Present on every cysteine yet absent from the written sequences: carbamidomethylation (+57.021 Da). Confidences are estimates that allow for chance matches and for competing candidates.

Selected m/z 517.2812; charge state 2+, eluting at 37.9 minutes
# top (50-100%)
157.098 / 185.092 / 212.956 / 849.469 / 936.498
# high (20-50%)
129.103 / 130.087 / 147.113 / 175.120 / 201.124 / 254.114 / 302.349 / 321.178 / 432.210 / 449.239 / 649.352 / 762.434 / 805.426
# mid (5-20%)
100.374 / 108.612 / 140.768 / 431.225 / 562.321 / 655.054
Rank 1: PSSLSIQSSK
Assignment confidence: confident, 99%
Calculated monoisotopic mass: 1032.5451 Da
Precursor error: +2.6 ppm
Share of listed intensity explained: 76%
Cleavages seen: 8 of 9
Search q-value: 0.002
Source protein: Large ribosomal subunit protein mL38 (MRPL35, Q06678)
Residues: 29-38
Order not fixed by the main ion series: none
Peaks accounted for:
y9 936.50
a2 157.10
y8 849.47
b2 185.09
y1-H2O 129.10
y6 649.35
y3 321.18
y7 762.43
b3-H2O 254.11
y1 147.11
y1-NH3 130.09
y4 449.24
internal-SL 201.12
y4-NH3 432.21
y4-H2O 431.23
y5 562.32

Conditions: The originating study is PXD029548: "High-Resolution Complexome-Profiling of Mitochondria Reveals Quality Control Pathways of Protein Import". Taxonomy: Saccharomyces cerevisiae. Sample details: material: isolated mitochondria; extract: digitonin-solubilised protein complexes, blue native gel slice; fraction: gel slice 113. Digestion enzyme: trypsin. Instrument used: Orbitrap Exploris 480.